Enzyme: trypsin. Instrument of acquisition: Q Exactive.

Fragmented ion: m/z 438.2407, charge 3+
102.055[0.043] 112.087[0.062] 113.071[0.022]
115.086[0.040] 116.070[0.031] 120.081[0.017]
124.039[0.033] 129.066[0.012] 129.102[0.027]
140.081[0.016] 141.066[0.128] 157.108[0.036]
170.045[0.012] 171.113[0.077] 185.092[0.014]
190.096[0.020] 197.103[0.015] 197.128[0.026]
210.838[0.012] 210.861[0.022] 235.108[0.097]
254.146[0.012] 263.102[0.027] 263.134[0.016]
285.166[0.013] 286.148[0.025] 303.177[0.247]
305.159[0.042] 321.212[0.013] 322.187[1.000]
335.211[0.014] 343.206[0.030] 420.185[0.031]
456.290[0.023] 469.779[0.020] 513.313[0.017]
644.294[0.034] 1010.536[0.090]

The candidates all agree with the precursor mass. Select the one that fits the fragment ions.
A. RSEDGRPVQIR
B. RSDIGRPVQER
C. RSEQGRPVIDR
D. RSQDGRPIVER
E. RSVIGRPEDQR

The answer is E.

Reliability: firm
Explained peaks:
y2 303.18
y5 644.29
b3 343.21
b4 456.29
b5 513.31
b6²⁺ 335.21
b9 1010.54
y1-H2O 157.11
y2-H2O 285.17
y2-NH3 286.15
imm. E 102.06
imm. R-NH3 112.09